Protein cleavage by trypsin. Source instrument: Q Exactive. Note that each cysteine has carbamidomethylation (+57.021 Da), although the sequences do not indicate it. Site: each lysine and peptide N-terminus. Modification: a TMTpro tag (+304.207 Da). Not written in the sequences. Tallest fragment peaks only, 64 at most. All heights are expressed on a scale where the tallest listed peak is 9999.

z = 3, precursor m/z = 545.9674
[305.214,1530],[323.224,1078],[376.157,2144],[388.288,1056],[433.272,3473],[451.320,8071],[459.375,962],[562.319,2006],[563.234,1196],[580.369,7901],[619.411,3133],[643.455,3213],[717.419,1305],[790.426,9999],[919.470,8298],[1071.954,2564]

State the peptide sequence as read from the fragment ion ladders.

The 3+ precursor ion, m/z 545.9674, has neutral mass 1634.880 Da.

y series, C-terminal residue first, counted from water plus a proton (19.018):
y1 451.320: +432.302 = K(+304.21)
y2 580.369: +129.049 = E
y3 717.419: +137.050 = H
The whole peptide (MH+) lies 918.47 above the last y ion, matching a stretch of undetermined residues

b ions, from the N-terminus, starting at a proton (1.007):
b1 433.272: +432.265 = Q with the terminal +304.21
b2 562.319: +129.047 = E
b4 790.426: +228.107 = a gap consistent with D + L/I, or E + V, or M + P
b5 919.470: +129.044 = E
From the final b ion to the full peptide (MH+, water subtracted): 698.41 = a stretch of undetermined residues

Result: QE(228.107 Da)EHEK, incomplete where a mass is shown.

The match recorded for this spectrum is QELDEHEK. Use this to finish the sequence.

228.107 = LD (calculated 228.111)
Calculated mass 1634.876 Da; observed 1634.880 Da.

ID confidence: 99%
Peak annotations: 305.21 is cleaved tag | 433.27 is b1 | 451.32 is y1 | 562.32 is b2 | 580.37 is y2 | 717.42 is y3 | 790.43 is b4 | 919.47 is b5